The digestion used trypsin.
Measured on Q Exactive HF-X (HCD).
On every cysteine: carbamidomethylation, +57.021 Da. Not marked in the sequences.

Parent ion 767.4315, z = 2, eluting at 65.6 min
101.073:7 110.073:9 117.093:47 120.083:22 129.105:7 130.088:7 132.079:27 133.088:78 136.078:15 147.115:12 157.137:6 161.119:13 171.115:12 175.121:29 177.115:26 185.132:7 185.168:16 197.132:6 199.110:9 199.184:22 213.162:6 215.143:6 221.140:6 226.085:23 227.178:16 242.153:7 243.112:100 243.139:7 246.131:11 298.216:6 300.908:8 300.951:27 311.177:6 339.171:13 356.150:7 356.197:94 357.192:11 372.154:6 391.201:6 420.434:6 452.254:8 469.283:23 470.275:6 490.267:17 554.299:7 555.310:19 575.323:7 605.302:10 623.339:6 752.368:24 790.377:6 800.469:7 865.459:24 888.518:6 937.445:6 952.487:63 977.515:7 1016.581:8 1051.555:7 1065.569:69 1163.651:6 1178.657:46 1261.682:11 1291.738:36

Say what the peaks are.
b2: 243.112
b3: 356.197
y9: 1065.569
y8: 952.487
y10: 1178.657
y11: 1291.738
y1: 175.121
y6: 752.368
y7: 865.459
b2-NH3: 226.085
b4: 469.283
internal LL-CO: 199.184
imm F: 120.083
y4: 490.267
internal LL: 227.178
b3-NH3: 339.171
y5: 605.302
b4-NH3: 452.254
internal QL: 242.153
imm Q: 101.073
y3: 391.201

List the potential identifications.
NQLLLSIFDVTDR (very high, 99%)

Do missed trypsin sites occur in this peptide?
No site was missed.